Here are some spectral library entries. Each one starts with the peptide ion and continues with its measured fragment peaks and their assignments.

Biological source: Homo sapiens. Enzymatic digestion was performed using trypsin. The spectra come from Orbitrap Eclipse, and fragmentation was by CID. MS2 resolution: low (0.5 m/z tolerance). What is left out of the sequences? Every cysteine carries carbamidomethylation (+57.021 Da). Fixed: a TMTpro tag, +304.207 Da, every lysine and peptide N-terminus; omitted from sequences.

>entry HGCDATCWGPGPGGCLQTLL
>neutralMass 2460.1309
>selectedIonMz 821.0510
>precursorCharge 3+
# Peak m/z;abundance;annotation
451.31;9.2;
473.79;3.1;
539.33;12.5;
548.31;2.8;
553.85;6.8;
571.00;4.3;
601.25;5.3;
616.49;3.3;
646.82;23.0;b8^2
675.39;25.8;b9^2
676.34;7.5;
681.59;3.1;
690.31;7.8;
705.60;4.8;
706.32;3.2;
708.23;4.1;
709.44;3.3;
716.49;4.5;
721.40;4.9;
722.36;3.0;
723.55;3.1;
727.72;4.3;
729.45;3.2;
733.82;21.6;
734.50;10.2;
736.41;4.0;
738.78;18.6;
739.72;20.3;
740.33;9.2;
741.18;3.0;
745.53;4.8;
747.44;3.2;y6
750.30;3.5;
752.48;12.1;b11^2
755.13;7.6;
756.03;3.6;
762.20;5.3;
764.47;4.2;
765.54;6.8;
766.49;3.2;
768.26;2.9;
770.67;3.9;
771.57;100.0;
772.39;9.2;
774.36;4.4;b4
775.33;4.0;
776.31;3.1;
777.57;11.5;
778.37;3.2;
782.45;4.8;
783.46;3.4;
784.25;3.2;
785.08;3.5;
786.07;4.8;
788.05;3.5;
789.03;3.0;
790.65;6.3;
791.52;4.1;
793.45;5.4;
794.55;5.2;
795.30;3.0;
797.67;2.8;
799.31;3.6;
800.28;5.0;
801.03;3.7;
802.11;3.1;
803.38;21.7;
804.32;10.9;
809.50;8.5;
857.44;8.2;
858.64;4.5;
876.33;3.0;
890.63;4.4;
902.65;3.4;
909.48;3.1;
938.12;7.7;
945.49;3.9;
949.06;6.9;
957.51;2.9;
967.43;3.5;
972.44;4.1;
994.63;6.2;
995.46;3.4;
1023.84;3.4;
1058.56;13.5;b17^2
1059.45;5.4;
1080.64;3.0;
1099.78;3.2;
1100.52;8.5;
1107.54;3.1;
1108.71;4.9;
1109.55;9.5;
1110.55;3.3;
1112.50;8.7;y11
1113.49;4.1;y11 M+1
1114.50;5.2;
1140.47;3.3;
1169.47;6.3;
1170.44;3.7;
1322.60;3.9;
Confidence: near certain

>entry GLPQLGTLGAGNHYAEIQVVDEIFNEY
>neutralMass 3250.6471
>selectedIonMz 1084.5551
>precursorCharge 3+
# Peak m/z;abundance;annotation
425.22;2.2;y3
572.24;8.9;y4
573.25;1.7;y4 M+1
656.20;2.2;
685.37;4.3;y5
731.26;2.0;
742.27;6.4;
748.32;3.6;
775.25;4.3;
783.44;3.4;
784.54;1.9;
785.36;4.5;
813.56;1.8;
814.53;3.3;y6
842.61;3.9;
847.44;1.9;
856.58;5.4;
878.15;19.6;b15^2
879.16;3.9;
888.23;2.3;
894.42;13.8;
911.38;1.7;
912.33;2.5;y7-NH3
913.42;1.9;
929.44;13.3;y7
930.45;6.6;y7 M+1
931.53;2.0;
942.53;10.9;b16^2
943.14;13.0;
944.02;2.5;
971.39;6.6;
972.15;3.0;
978.26;2.1;
980.20;3.5;
981.18;2.3;
993.56;3.6;
999.27;67.1;b17^2
1000.28;9.2;
1006.75;21.0;
1007.68;7.8;
1009.91;2.0;
1011.40;2.8;
1015.58;1.8;
1018.54;8.4;
1020.53;3.2;y17^2
1024.59;100.0;
1026.12;3.4;
1027.09;1.9;
1028.43;10.9;y8
1029.43;4.5;y8 M+1
1040.36;2.6;
1049.49;2.5;
1052.05;2.9;
1054.63;1.8;
1056.03;3.3;y18^2
1057.41;1.8;
1058.44;2.5;
1063.25;18.7;b18^2
1064.20;4.7;
1066.70;3.1;b8-H2O
1067.51;1.8;b8-H2O M+1
1112.83;34.0;b19^2
1113.64;9.3;
1127.53;5.5;y9
1128.51;2.4;y9 M+1
1141.68;1.7;
1153.68;2.0;
1162.36;62.5;b20^2
1163.21;12.3;
1164.46;2.0;
1205.29;2.9;
1212.74;1.8;
1219.91;10.4;b21^2 or y22^2
1220.74;3.1;
1221.71;8.1;
1222.65;6.9;
1223.56;3.6;
1227.11;2.7;
1238.57;1.8;
1255.50;13.9;y10
1256.52;8.2;y10 M+1
1257.69;2.3;
1284.42;19.0;b22^2
1285.31;5.7;
1292.73;1.7;
1331.72;2.6;
1332.60;2.9;
1340.99;56.2;b23^2 or y24^2
1341.81;18.7;
1368.74;3.2;y11
1369.65;2.8;y11 M+1
1389.50;2.5;
1407.33;6.4;
1408.21;2.3;
1414.52;21.8;b24^2
1415.30;9.9;
1471.60;5.4;
1497.74;2.6;y12
1498.73;2.1;y12 M+1
1512.50;2.5;
Confidence: near certain

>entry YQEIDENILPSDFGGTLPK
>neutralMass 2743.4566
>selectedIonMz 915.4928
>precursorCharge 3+
# Peak m/z;abundance;annotation
451.33;8.6;y1
483.65;1.1;
532.99;1.9;
547.40;3.8;
548.40;78.9;y2
549.38;15.8;y2 M+1
550.45;2.3;
561.25;1.2;
564.45;1.8;
582.45;3.1;
598.89;3.7;
639.08;2.2;
640.36;1.1;
641.47;2.0;
644.29;4.7;
645.31;1.5;
653.04;7.8;y10-H2O^2
655.49;19.0;b8^2
656.32;2.3;
661.74;20.2;y10^2
662.43;11.5;
663.38;1.5;
665.41;1.3;
709.65;2.7;
712.04;9.4;b9^2
718.67;8.6;y11^2
725.38;1.3;
735.49;1.8;
757.38;14.7;
758.40;5.1;
759.43;1.3;
762.51;2.1;y4
775.39;8.5;y12^2
776.33;2.6;
800.11;1.2;
819.57;2.5;y5
832.19;1.1;
838.48;3.3;b4
839.47;1.4;b4 M+1
858.58;1.6;
870.47;2.5;
871.49;1.8;
875.63;1.8;
876.57;4.5;y6
877.64;1.5;y6 M+1
882.74;1.2;
888.45;3.0;
899.60;1.4;
935.18;1.6;
953.54;1.4;
955.93;9.0;
963.66;1.3;
980.97;3.2;
992.18;2.7;b15^2
999.66;2.0;
1023.65;1.3;
1024.80;1.7;
1027.24;4.8;
1028.01;1.5;
1033.63;12.6;b16-H2O^2
1034.59;1.5;
1042.69;5.5;b16^2
1043.53;1.7;
1044.85;1.6;
1045.74;1.6;
1046.86;1.6;
1065.01;17.8;
1076.27;1.9;
1077.28;2.0;
1081.53;2.1;
1082.57;2.7;b6
1083.65;1.1;b6 M+1
1090.30;100.0;b17-H2O^2
1091.10;23.7;
1092.03;2.0;
1092.90;1.4;
1099.18;13.3;b17^2
1100.05;3.2;
1110.65;1.1;
1148.10;1.5;
1196.61;1.8;
1197.59;1.3;
1277.77;1.2;
1304.71;2.6;y10-H2O
1305.74;1.9;y10-H2O M+1
1309.67;11.9;b8
1310.70;6.2;b8 M+1
1311.64;1.6;
1322.73;8.4;y10
1323.73;4.6;y10 M+1
1324.70;1.2;
1404.75;1.3;
1405.72;1.3;
1422.76;37.0;b9
1423.73;24.0;b9 M+1
1424.71;6.1;
1433.41;1.2;
1467.72;1.2;
1468.70;1.4;
1540.43;1.8;
Confidence: near certain

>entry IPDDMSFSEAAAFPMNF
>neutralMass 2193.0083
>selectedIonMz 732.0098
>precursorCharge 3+
# Peak m/z;abundance;annotation
343.15;5.1;
374.27;3.2;
418.34;14.1;b1
451.33;7.7;
471.01;3.4;
473.27;5.5;
490.22;4.7;
491.14;4.2;
508.24;53.5;y4
509.22;7.1;y4 M+1
510.23;3.0;
522.28;3.8;
546.84;24.6;
548.15;3.4;
555.92;8.7;b7^2
577.22;3.6;
581.51;3.1;
589.41;3.1;
590.42;12.3;b8-H2O^2
599.35;9.3;b8^2
600.45;3.5;
604.22;3.6;
610.99;3.9;
617.69;3.5;
618.30;3.3;
630.24;3.4;
632.13;5.0;
633.29;3.8;
638.20;10.4;y5-NH3
639.44;3.7;
640.36;3.4;
642.13;5.8;
646.11;5.1;
646.93;3.3;
650.17;3.6;
655.16;77.8;y5
656.37;10.1;
657.42;3.1;
661.66;5.1;
664.02;11.0;b9^2
665.38;3.6;
666.53;5.4;
672.56;3.1;
675.37;12.5;
677.22;9.8;
678.66;3.4;
681.61;9.3;
682.31;11.0;
683.19;4.0;
688.29;5.6;
689.32;4.3;
690.19;5.1;
693.87;5.1;
696.11;5.3;
697.18;5.3;
698.62;6.4;
699.45;52.9;b10^2
700.69;4.6;
703.47;5.9;
704.50;8.2;
709.24;9.7;y6-NH3
710.29;3.4;y6-NH3 M+1
711.35;3.2;
712.23;4.1;
713.19;3.7;
714.26;38.1;
715.21;11.1;
717.92;5.3;
745.45;3.8;b4
747.58;3.6;
770.47;100.0;b12^2
771.44;5.3;
774.35;4.9;
795.58;3.7;
797.39;13.5;y7
798.30;3.0;y7 M+1
803.51;3.1;
815.32;3.1;
823.49;3.5;
835.81;3.5;
844.05;67.4;b13^2
845.18;10.8;
868.34;13.2;y8
876.41;9.0;b5
891.18;3.0;
892.43;3.3;b14^2
893.70;3.5;
909.48;4.8;
917.51;3.4;
945.51;7.2;b6-H2O
957.89;4.2;b15^2
963.59;8.6;b6
980.41;4.1;y9-NH3
997.31;4.7;
1015.19;6.1;
1020.26;3.0;
1051.35;3.7;
1084.50;4.7;y10
1110.52;10.9;b7
1686.83;3.4;b13
Confidence: near certain